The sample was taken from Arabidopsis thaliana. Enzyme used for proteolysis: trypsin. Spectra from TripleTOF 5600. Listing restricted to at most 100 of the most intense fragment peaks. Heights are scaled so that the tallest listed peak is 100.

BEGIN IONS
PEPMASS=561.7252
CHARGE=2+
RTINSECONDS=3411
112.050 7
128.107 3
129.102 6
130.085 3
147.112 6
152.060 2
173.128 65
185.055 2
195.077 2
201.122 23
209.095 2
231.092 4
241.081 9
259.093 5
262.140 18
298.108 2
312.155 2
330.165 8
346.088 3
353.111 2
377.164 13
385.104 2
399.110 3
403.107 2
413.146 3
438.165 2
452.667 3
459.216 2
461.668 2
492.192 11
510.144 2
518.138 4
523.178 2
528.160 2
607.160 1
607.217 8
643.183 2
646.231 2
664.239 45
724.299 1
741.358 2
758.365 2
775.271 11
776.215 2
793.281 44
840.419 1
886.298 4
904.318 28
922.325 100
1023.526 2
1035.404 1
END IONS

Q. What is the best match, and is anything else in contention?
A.
#1 SLEEGDDDDK (firm, 99%)

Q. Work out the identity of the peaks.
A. 922.325 [y8]; 173.128 [a2]; 664.239 [y6]; 793.281 [y7]; 904.318 [y8-H2O]; 201.122 [b2]; 262.140 [y2]; 377.164 [y3]; 492.192 [y4]; 775.271 [y7-H2O]; 241.081 [internal EE-H2O]; 607.217 [y5]; 330.165 [b3]; 129.102 [y1-H2O]; 147.112 [y1]; 259.093 [internal EE]; 130.085 [y1-NH3]; 346.088 [internal DDD]; 452.667 [y8-H2O^2]; 403.107 [internal GDDD]; 312.155 [b3-H2O]; 646.231 [y6-H2O]; 459.216 [b4]; 461.668 [y8^2]; 1035.404 [y9]

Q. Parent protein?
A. Annexin D1 (ANN1, Q9SYT0), residues 219 to 228; number of other genes with the same peptide: 1.

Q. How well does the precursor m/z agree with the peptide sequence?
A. m/z (calc) = 561.7253; error = -0.2 ppm.

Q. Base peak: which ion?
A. Identity of m/z 922.325: y8 - the last 8 residues (EEGDDDDK), charge 1+.

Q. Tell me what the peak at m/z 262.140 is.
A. m/z: 262.140 | Ion: y2 | Description: the last 2 residues (DK), charge 1+